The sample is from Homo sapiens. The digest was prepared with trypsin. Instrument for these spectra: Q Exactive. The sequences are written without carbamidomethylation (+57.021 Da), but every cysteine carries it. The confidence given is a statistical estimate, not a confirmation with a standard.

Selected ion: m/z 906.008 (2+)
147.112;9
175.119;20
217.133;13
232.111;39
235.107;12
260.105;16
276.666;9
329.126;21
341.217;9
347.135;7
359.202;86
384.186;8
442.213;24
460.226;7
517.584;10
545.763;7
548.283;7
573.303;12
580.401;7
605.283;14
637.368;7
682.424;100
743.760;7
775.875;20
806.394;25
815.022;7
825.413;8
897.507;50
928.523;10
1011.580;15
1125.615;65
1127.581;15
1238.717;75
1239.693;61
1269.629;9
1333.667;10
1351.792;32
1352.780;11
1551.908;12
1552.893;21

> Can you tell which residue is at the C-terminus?
It is arginine (R).

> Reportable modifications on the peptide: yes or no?
No, there is none to report.

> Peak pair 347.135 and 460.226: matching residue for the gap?
The step is 113.091; leucine or isoleucine (L/I) has residue mass 113.084 and matches it.

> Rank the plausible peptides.
1) CVSLLLDLSQPLLPSR 0.99

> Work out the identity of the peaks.
682.424 (y6) | 359.202 (y3) | 1238.717 (y11) | 1125.615 (y10) | 897.507 (y8) | 232.111 (a2) | 1351.792 (y12) | 442.213 (b4-H2O) | 329.126 (b3-H2O) | 175.119 (y1) | 260.105 (b2) | 573.303 (b5) | 1551.908 (y14) | 347.135 (b3) | 460.226 (b4)

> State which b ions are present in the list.
b2, b3, b4 and b5.

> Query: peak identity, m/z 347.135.
The ion b3 accounts for m/z 347.135: the first 3 residues (CVS), charge 1+.